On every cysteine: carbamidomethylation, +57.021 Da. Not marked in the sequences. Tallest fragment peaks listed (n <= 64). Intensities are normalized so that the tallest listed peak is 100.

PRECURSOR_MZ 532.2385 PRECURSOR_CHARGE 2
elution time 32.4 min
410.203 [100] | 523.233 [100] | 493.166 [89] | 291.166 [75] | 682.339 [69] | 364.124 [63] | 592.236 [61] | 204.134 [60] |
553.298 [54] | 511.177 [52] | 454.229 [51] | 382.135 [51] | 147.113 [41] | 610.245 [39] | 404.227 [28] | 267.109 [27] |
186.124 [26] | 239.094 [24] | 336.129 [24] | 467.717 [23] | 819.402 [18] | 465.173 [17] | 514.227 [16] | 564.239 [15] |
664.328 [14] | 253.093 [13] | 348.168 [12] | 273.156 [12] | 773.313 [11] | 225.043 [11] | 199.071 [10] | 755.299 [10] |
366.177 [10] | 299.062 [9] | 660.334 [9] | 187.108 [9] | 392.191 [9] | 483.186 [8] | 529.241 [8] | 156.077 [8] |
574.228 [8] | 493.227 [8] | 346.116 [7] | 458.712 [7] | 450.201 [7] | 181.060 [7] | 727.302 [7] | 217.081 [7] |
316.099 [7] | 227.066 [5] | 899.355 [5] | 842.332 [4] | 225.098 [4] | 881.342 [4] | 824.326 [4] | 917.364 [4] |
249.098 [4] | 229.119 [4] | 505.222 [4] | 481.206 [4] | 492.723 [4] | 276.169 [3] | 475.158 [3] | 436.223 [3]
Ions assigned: y(1) +K at 147.113 | y(2) +G at 204.134 | y(3) +S at 291.166 | y(4) +Y at 454.229 | y(5) +V at 553.298 | y(6) +E at 682.339 | y(7) +H at 819.402 | y(7)^2 at 410.203 | y(8)^2 +D at 467.717 | b(3) +EDH at 382.135 | b(4) +E at 511.177 | b(5) +V at 610.245 | b(6) +Y at 773.313 | b(8) +SG at 917.364 | y(2)-H2O at 186.124 | y(2)-NH3 at 187.108 | y(3)-H2O at 273.156 | y(4)-H2O at 436.223 | y(6)-H2O at 664.328 | y(8)-H2O^2 at 458.712 | b(2)-H2O at 227.066 | b(3)-H2O at 364.124 | b(4)-H2O at 493.166 | b(5)-H2O at 592.236 | b(6)-H2O at 755.299 | b(7)-H2O at 842.332 | b(8)-H2O at 899.355 | a(2) at 217.081 | a(4) at 483.186 | precursor-H2O^2 at 523.233 | int. DH-CO at 225.098 | int. EV at 229.119 | int. HE-H2O at 249.098 | int. DH at 253.093 | int. HE at 267.109 | int. HEV-H2O at 348.168 | int. HEV at 366.177 | int. DHEV at 481.206 | int. HEVY at 529.241
Interpretation: EDHEVYSGK
Reliability: 99%
Modified residues: none | Elemental formula: C45H66N12O18 | Monoisotopic mass: 1062.4618 Da | Mass error: +0.6 ppm | Backbone bonds with an ion: 8 of 8 | Taxon: Bdellovibrio bacteriovorus | Precursor neutral mass: 1062.462 Da | Order not shown by the fragments: none

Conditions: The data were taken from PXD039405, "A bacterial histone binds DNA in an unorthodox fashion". Sample conditions: organism: Bdellovibrio bacteriovorus; material: cells; extract: whole cell extract; method: Q Exactive, HCD, 120 min gradient. Digestion enzyme: trypsin. Fragmentation was carried out by HCD.